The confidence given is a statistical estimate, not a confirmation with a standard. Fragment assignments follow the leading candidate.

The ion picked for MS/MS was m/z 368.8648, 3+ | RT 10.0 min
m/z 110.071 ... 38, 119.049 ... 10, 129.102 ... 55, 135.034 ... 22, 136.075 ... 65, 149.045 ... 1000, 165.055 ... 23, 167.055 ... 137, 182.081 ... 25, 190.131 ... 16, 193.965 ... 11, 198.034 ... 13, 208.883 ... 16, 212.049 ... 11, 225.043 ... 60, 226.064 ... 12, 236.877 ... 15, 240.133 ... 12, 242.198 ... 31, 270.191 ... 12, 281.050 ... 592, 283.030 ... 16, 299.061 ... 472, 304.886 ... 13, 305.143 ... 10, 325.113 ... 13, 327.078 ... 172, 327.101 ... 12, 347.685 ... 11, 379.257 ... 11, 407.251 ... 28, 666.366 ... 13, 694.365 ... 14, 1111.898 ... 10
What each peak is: 182.081 [y(1)], 270.191 [b(2)], 407.251 [b(3)], 694.365 [b(6)], 347.685 [b(6)^2], 242.198 [a(2)], 379.257 [a(3)], 666.366 [a(6)], 110.071 [H immonium], 136.075 [Y immonium]
Best match: RIHTGEKTY
Chance of being right: 90%
Formula: C48H77N15O15; Monoisotopic mass: 1103.5724 Da; Precursor error: +0.2 ppm; Share of listed intensity explained: 8%; Backbone bonds with an ion: 4 of 8; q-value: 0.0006

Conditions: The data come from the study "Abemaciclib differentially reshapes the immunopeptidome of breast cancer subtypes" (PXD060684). Biological source: Homo sapiens. MHC-I associated peptides dried, solubilized in 5% ACN/4% formic acid, separated on 25 cm Aurora C18 column with 106-min gradient on Vanquish Neo UHPLC; Orbitrap Ascend, DDA with HCD 27%. Enzyme field: none; sample not digested. MS instrument: LTQ FT.